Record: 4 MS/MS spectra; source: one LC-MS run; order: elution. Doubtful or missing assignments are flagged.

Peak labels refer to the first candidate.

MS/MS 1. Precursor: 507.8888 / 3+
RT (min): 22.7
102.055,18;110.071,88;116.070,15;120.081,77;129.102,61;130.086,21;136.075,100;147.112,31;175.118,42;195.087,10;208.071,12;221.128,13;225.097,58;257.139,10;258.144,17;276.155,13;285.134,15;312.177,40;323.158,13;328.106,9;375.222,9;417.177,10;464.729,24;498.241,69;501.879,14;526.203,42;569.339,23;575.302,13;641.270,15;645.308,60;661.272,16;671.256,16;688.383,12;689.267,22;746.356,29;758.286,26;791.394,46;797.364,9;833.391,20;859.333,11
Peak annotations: 175.118: y1 +R; 312.177: y2 +H; 498.241: y4 +GE; 645.308: y5 +F; 323.158: y5^2; 746.356: y6 +T; 833.391: y7 +S; 285.134: b2 +HF; 526.203: b5 +D[Dehydrated]GS; 689.267: b6 +Y; 671.256: b6-H2O; 758.286: b7-H2O; 859.333: b8-H2O; 257.139: a2; 661.272: a6; 501.879: prec-H2O^3; 102.055: imm. E; 110.071: imm. H; 120.081: imm. F; 136.075: imm. Y
Possible peptides:
#1 HFD[Dehydrated]GSYSTFGEHR [tentative, 55%]
#2 HFDGS[Dehydrated]YSTFGEHR [doubtful, 30%]
#3 something unlisted [doubtful, 15%]

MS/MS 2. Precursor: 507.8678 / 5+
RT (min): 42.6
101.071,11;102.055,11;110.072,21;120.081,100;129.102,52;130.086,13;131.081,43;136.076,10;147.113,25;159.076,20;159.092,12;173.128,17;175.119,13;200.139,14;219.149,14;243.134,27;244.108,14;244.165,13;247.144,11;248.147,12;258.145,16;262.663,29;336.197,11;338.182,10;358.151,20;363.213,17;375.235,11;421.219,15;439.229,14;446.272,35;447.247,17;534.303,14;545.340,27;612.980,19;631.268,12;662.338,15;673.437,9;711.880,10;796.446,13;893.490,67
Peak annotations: 175.119: y1 +R; 375.235: y3 +VT; 545.340: y5 +AV; 796.446: y7 +NH; 893.490: y8 +P; 447.247: y8^2; 102.055: imm. E; 110.072: imm. H; 136.076: imm. Y
Possible peptides:
#1 KPVEEYANC[Carbamidomethyl]HLARAPNHAVVTR with an M+3 precursor [tentative, 60%]
#2 something unlisted [tentative, 40%]

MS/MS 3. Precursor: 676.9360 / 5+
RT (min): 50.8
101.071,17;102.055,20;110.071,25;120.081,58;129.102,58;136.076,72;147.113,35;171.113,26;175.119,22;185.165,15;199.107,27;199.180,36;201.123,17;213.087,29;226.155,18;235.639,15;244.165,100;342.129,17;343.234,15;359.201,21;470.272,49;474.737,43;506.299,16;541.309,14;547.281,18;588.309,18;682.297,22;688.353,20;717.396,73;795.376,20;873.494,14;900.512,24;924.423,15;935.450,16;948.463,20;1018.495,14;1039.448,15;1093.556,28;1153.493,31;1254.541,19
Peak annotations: 175.119: y1 +R; 588.309: y5; 688.353: y12^2; 101.071: a1; 102.055: imm. E; 110.071: imm. H; 120.081: imm. F; 136.076: imm. Y
Possible peptides:
#1 QFFKNWRDPDQTDGPGLSYLSSHIANVER with an M+3 precursor [tentative, 55%]
#2 something unlisted [tentative, 45%]

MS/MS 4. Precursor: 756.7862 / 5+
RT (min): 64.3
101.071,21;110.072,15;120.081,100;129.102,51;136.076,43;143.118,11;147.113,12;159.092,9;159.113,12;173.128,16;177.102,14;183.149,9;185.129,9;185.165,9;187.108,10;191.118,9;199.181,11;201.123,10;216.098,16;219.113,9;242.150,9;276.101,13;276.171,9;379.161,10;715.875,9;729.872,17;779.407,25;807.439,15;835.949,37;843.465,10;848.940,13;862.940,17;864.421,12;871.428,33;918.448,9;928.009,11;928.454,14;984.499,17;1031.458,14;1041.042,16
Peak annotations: 147.113: y1 +K; 871.428: y7; 1031.458: y8 +C[Carbamidomethyl]; 276.171: b2 +FK; 729.872: b12^2; 779.407: b13^2 +V; 835.949: b14^2 +L; 928.009: b16^2 +IA; 129.102: y1-H2O; 185.129: int. IA; 191.118: int. AF-CO; 216.098: int. SQ; 219.113: int. AF; 242.150: int. LQ; 379.161: int. SQY; 101.071: imm. Q; 110.072: imm. H; 120.081: imm. F; 136.076: imm. Y
Possible peptides:
#1 FKDLGEEHFK[Carbamidomethyl]GLVLIAFSQYLQQC[Carbamidomethyl]PFDEHVK [doubtful, 15%]
#2 FKDLGEEH[Carbamidomethyl]FKGLVLIAFSQYLQQC[Carbamidomethyl]PFDEHVK [doubtful, 10%]
#3 something unlisted [leaning, 75%]

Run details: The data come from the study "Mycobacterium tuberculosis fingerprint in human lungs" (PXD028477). The study covers Homo sapiens and Mycobacterium tuberculosis H37Rv. Proof-of-concept study testing whether pulmonary tuberculosis can be diagnosed from exhaled breath condensate (EBC) by detecting Mycobacterium tuberculosis lipids, lipoarabinomannan and proteins. Label-free proteomics compared individual EBCs from smear-positive adult TB patients and culture- or smear-positive children with healthy adults, healthy children and adults with bacterial pneumonia, and followed some children during anti-TB treatment. Sample details: material: exhaled breath condensate; extract: total protein, trypsin digest. The protease used was trypsin. Instrument for these spectra: Q Exactive HF-X.